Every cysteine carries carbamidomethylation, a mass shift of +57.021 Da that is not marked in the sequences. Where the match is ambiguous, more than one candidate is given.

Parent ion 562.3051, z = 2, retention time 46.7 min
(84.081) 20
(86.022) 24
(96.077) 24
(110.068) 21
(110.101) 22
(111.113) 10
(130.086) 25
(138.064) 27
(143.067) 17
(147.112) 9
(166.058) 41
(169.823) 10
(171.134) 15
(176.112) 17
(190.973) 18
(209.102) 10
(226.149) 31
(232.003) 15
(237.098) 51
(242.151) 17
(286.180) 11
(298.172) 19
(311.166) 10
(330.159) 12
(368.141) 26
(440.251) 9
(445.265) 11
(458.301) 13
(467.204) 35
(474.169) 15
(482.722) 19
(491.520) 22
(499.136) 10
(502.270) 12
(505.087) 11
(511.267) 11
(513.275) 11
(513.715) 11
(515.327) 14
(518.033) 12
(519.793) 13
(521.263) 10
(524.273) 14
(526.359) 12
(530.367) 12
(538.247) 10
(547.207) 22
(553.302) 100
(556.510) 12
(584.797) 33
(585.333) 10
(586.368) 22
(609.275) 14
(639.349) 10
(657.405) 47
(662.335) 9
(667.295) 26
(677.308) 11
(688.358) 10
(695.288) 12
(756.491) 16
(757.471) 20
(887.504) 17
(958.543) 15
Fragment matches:
458.301  y_4
515.327  y_5 +G
586.368  y_6 +A
657.405  y_7 +A
887.504  y_9 +MV
958.543  y_10 +A
166.058  b_1 +[+27.9949]-H
237.098  b_2 +A
368.141  b_3 +M
467.204  b_4 +V
538.247  b_5 +A
609.275  b_6 +A
138.064  a_1
209.102  a_2
553.302  prec-H2O 2+
110.068  imm. H
Ranking:
* [+27.9949]-HAMVAAGALVR (fairly high)
PTMs: formylation on the N-terminus
Error: -1.0 ppm
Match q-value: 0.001
Protein match: Gamma carbonic anhydrase 1 (L484_026755, W9SCY1)
Position in protein: 160-170
Precursor neutral mass: 1122.596 Da

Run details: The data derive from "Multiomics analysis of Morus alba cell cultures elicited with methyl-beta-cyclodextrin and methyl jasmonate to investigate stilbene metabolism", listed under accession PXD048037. Species: Morus alba. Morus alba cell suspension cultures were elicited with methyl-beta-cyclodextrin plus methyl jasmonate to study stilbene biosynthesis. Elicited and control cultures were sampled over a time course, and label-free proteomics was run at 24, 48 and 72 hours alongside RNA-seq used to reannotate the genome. Experimental condition: material: suspension culture cells; extract: total protein, phenol extraction, tryptic digest. Digestion enzyme: trypsin. Acquisition details: instrument 6550 iFunnel Q-TOF LC/MS, fragmentation CID.